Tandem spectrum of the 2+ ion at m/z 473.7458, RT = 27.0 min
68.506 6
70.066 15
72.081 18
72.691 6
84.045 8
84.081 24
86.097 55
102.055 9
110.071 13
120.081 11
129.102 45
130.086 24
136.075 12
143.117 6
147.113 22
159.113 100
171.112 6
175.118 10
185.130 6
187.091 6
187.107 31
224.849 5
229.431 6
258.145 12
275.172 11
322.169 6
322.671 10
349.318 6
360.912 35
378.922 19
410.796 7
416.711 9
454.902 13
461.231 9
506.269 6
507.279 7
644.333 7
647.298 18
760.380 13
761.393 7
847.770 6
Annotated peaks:
159.113: a2
86.097: imm L/I
129.102: y1-H2O
187.107: b2
130.086: y1-NH3
84.081: imm K-NH3
147.113: y1
72.081: imm V
647.298: y6
760.380: y7
258.145: y2-NH3
275.172: y2
102.055: imm E
461.231: y4
84.045: imm E-H2O
171.112: LG internal
143.117: LG-CO internal
Candidates:
* SVLGEADQK (0.99)
Mods: none; Calculated monoisotopic mass: 945.4767 Da; Intensity explained: 64%; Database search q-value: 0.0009; Protein match: Alanine--tRNA ligase, cytoplasmic (Aars1, Q8BGQ7); Position in protein: 617-625; Precursor neutral mass: 945.477 Da; Stretches of unproven order: S1-V2, G4-E5, A6-D7

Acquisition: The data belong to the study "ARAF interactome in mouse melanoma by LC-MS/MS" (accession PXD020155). Source species: Mus musculus. Recorded for this sample: strain: NRAS-mutated mouse melanoma cells; material: cultured melanoma cells; medium: HAM F-12 with 10% fetal bovine serum; extract: anti-ARAF immunoprecipitation, on-bead tryptic digest. Protease for the digest: trypsin. Setup: Q Exactive HF-X, HCD.